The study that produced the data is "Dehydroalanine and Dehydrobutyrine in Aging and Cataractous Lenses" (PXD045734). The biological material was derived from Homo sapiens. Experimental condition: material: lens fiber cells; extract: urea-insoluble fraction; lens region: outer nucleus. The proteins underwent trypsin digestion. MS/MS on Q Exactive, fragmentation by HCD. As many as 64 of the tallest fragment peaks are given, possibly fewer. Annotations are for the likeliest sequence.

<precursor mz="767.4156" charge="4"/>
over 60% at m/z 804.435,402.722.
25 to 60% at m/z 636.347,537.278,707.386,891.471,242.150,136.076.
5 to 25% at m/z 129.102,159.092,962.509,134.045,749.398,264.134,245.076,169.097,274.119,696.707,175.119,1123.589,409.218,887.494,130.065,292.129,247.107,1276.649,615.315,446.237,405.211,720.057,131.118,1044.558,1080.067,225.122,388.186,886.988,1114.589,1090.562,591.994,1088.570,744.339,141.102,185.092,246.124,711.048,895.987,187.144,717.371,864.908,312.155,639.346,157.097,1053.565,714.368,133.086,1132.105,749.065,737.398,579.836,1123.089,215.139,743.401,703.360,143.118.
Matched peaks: y1 +R (175.12), y3 +SF (409.22), y4 +Q (537.28), y5 +V (636.35), y6 +A (707.39), y7 +P (804.44), y7++ (402.72), y8 +S (891.47), y8++ (446.24), y9 +A (962.51), y11 +GA (1090.56), y12 +W (1276.65), b2 +QY (292.13), b3 +L (405.21), b14++ (895.99), b18++ (1088.57), b19++ +S (1132.11), b2-H2O (274.12), b3-NH3 (388.19), b5-H2O (615.32), b6-H2O (743.40), b14-H2O++ (886.99), b14-NH3++ (887.49), b17-NH3++ (1044.56), b18-NH3++ (1080.07), b19-H2O++ (1123.09), b19-NH3++ (1123.59), a2 (264.13), int. PA-CO (141.10), int. SP-CO (157.10), int. PA (169.10), int. SP (185.09), imm. Y (136.08), imm. W (159.09)
Potential peptides:
#1 QYLLDKKEYRKPIDWGAASPAVQSFR (90%)
Mods: none | Mass error: +8.0 ppm | Matched intensity: 68% | Bonds covered: 12 of 25 | Protein: Gamma-crystallin S (CRYGS, P22914) | Protein positions: 149-174 | Protein's organism: Homo sapiens | Neutral mass: 3065.633 Da | Stretches of unproven order: Q1-Y2, L4-D14, G16-A17, S24-F25